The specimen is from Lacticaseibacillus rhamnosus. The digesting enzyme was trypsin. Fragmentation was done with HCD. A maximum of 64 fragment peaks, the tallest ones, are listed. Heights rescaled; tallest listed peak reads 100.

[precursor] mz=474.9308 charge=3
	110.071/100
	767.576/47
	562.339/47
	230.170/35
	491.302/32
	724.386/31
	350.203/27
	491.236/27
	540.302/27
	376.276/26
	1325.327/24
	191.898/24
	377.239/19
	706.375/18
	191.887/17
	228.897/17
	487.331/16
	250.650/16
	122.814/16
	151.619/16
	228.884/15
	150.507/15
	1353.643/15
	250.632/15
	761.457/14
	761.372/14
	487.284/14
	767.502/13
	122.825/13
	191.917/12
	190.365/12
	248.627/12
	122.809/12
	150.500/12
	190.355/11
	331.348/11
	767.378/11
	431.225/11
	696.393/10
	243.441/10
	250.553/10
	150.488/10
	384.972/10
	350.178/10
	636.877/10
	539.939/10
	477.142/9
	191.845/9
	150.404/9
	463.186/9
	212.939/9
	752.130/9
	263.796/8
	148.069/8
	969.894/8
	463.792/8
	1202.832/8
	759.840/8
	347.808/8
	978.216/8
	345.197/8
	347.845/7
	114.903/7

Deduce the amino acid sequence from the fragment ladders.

The precursor at m/z 474.9308, charge 3+, has a neutral mass of 1421.771 Da.

With water plus a proton (19.018) as the starting point, the y ladder from the C-terminus reads:
y1 376.276: +357.258 = K(+229.16)
y2 491.302: +115.026 = D
y3 562.339: +71.037 = A
Subtracting the last y ion from MH+: 860.44 = a gap, left open

b ions read from the N-terminal end; the starting point is a proton (1.007):
b1 377.239: +376.232 = F with the terminal +229.16
b2 540.302: +163.063 = Y
b4 724.386: +184.084 = a gap that may be P + S (this step gives no order)

From b 724.386, y 562.339 and the neutral mass: 137.06 = H

That gives (tmt)-FY[184.084 Da]HADK(tmt); these steps do not settle the rest.

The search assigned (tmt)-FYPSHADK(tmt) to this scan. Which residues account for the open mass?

184.084 Da is PS, whose residues add up to 184.085.
The whole peptide comes to 1421.771 Da, against 1421.771 measured.

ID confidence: 0.99
Explained peaks: y1 376.28, y2 491.30, y3 562.34, y4²⁺ 350.20, b1 377.24, b2 540.30, b4 724.39, b5²⁺ 431.23, b4-H2O 706.38, a4 696.39, imm(H) 110.07, whole tag 230.17